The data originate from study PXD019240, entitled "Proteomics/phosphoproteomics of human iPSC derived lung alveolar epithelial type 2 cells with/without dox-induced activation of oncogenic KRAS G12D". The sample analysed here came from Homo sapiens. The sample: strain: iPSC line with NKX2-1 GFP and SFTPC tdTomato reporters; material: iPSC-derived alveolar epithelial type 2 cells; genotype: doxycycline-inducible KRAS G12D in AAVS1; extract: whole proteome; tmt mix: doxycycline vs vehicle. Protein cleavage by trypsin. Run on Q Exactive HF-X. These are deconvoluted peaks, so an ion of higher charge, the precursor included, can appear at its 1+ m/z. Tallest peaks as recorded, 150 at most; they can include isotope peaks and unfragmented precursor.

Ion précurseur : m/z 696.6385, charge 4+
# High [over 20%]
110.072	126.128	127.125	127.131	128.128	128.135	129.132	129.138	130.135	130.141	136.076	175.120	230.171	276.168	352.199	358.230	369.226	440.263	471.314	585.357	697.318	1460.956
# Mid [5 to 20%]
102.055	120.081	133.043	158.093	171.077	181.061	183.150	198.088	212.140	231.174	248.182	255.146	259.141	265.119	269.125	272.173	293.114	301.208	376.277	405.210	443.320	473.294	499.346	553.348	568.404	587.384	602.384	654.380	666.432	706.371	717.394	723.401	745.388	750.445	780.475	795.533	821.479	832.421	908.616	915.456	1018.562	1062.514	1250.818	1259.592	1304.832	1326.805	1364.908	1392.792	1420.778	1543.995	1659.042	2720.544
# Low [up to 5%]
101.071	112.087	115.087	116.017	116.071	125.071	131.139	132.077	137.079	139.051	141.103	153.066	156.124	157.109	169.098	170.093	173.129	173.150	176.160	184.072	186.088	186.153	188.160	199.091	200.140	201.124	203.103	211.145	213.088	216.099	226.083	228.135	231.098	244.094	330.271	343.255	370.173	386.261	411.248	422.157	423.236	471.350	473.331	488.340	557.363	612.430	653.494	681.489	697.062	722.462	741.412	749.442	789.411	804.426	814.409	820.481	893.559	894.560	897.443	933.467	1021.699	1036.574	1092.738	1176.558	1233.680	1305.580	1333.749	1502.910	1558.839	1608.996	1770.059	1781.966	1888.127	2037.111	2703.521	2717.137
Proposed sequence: [TMT6plex]-AGLNC[Carbamidomethyl]STENM[Oxidation]PIK[TMT6plex]INLIAPPR (confidence 99%)
Chemical formula: C115[13C]8H209N31[15N]2O35S2
Error: +0.3 ppm
Intensity explained: 65%
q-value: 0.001
Precursor neutral mass: 2782.525 Da
Residues the ladder does not order: P11-I12
Annotated peaks: 102.055 = immonium E, 112.087 = immonium R-NH3, 126.128 = reporter, 127.125 = reporter, 127.131 = reporter, 128.128 = reporter, 128.135 = reporter, 129.132 = reporter, 129.138 = reporter, 130.135 = reporter, 130.141 = reporter, 131.139 = reporter, 133.043 = immonium C(cam), 141.103 = int(AP-CO), 157.109 = y1-H2O, 158.093 = y1-NH3, 169.098 = int(AP), 175.120 = y1, 183.150 = int(PI-CO), 200.140 = int(LN-CO), 203.103 = int(TE-CO), 211.145 = int(PI), 213.088 = int(TE-H2O), 216.099 = int(EN-CO), 226.083 = int(EN-H2O), 228.135 = int(LN), 230.171 = cleaved tag, 231.098 = int(TE), 231.174 = cleaved tag isotope, 244.094 = int(EN), 255.146 = y2-NH3, 272.173 = y2, 301.208 = b1, 352.199 = y3-NH3, 358.230 = b2, 369.226 = y3, 423.236 = y4-NH3, 440.263 = y4, 443.320 = a3, 471.314 = b3, 471.350 = int(IK[TMT6plex]), 553.348 = y5, 557.363 = a4, 568.404 = int(PIK[TMT6plex]), 585.357 = b4, 666.432 = y6, 681.489 = int(PIK[TMT6plex]I), 717.394 = a5, 722.462 = y11-NH3++, 745.388 = b5, 780.475 = y7, 795.533 = int(PIK[TMT6plex]IN), 804.426 = a6, 814.409 = b6-H2O, 832.421 = b6, 893.559 = y8, 908.616 = int(PIK[TMT6plex]INL), 915.456 = b7-H2O, 933.467 = b7, 1062.514 = b8, 1176.558 = b9, 1250.818 = y9, 1259.592 = b10-CH4SO, 1305.580 = b10-H2O, 1460.956 = y11, 1543.995 = y12-CH4SO, 1888.127 = y15-CH4SO